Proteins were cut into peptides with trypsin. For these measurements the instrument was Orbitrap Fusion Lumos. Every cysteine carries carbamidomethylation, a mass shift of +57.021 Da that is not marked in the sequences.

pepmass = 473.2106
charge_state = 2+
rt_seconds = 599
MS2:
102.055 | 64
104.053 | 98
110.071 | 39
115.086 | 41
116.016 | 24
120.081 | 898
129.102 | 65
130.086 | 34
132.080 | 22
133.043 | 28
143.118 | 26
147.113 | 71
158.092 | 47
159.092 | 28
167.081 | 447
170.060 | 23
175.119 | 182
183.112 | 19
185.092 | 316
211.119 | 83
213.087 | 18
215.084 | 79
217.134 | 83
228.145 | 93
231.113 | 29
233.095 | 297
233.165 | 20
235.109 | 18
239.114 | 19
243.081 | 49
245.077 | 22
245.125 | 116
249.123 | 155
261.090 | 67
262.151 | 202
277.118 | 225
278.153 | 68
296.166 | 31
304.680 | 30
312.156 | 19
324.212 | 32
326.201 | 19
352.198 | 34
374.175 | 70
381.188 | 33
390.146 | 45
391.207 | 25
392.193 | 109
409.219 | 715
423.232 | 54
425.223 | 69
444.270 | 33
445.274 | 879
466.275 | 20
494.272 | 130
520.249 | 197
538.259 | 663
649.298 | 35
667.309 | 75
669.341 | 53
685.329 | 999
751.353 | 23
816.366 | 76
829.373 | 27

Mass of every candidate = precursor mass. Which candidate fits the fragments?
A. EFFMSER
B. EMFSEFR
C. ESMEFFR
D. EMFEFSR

EMFEFSR, listed as D.

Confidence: near certain
Identified fragments: 102.06: a1, 104.05: imm(M), 120.08: imm(F), 158.09: y1-NH3, 175.12: y1, 233.10: a2, 235.11: int(FS), 243.08: b2-H2O, 245.13: y2-NH3, 249.12: int(FE-CO), 261.09: b2, 262.15: y2, 277.12: int(FE), 390.15: b3-H2O, 391.21: y3-H2O, 392.19: y3-NH3, 409.22: y3, 520.25: y4-H2O, 538.26: y4, 685.33: y5, 816.37: y6